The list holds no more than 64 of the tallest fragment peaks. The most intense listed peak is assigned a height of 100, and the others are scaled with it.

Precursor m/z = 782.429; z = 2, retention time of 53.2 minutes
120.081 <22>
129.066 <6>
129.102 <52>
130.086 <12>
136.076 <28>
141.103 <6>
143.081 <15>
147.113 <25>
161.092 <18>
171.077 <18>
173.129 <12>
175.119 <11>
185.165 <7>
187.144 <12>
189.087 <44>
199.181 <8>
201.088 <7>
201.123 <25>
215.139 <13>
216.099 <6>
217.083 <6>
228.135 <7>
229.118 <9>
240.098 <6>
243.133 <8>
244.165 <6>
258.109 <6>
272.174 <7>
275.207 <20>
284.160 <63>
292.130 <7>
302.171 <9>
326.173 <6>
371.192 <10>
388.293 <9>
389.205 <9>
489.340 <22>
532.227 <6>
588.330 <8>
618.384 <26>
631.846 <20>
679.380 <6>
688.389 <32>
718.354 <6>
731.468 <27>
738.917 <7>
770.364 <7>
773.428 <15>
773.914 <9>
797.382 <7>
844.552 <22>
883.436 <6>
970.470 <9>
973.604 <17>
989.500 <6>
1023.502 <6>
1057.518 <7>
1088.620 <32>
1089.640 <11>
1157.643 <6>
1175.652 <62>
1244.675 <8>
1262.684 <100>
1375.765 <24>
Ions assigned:
147.113  y1 +K
275.207  y2 +K
388.293  y3 +I
489.340  y4 +T
618.384  y5 +E
731.468  y6 +L
844.552  y7 +L
1088.620  y9 +DE
1175.652  y10 +S
588.330  y10^2+
1262.684  y11 +S
631.846  y11^2+
1375.765  y12 +L
688.389  y12^2+
738.917  y13^2+ +T
189.087  b2 +ST
302.171  b3 +L
389.205  b4 +S
129.102  y1-18
130.086  y1-17
1157.643  y10-18
1244.675  y11-18
679.380  y12-18^2+
171.077  b2-18
284.160  b3-18
371.192  b4-18
161.092  a2
773.428  precursor-18^2+
773.914  precursor-17^2+
173.129  LS-28 internal
187.144  TL-28 internal
201.123  LS internal
215.139  TL internal
243.133  EL internal
Likeliest peptide: STLSSDELLETIKK
Conf.: 99%
Alternatives: none
Mods: none | Calculated monoisotopic mass: 1562.8403 Da | Intensity explained: 75% | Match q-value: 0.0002 | Measured neutral mass: 1562.843 Da | Residues the ladder does not order: D6-E7

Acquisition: The peptides result from digestion with trypsin. Fragment ions were generated by HCD.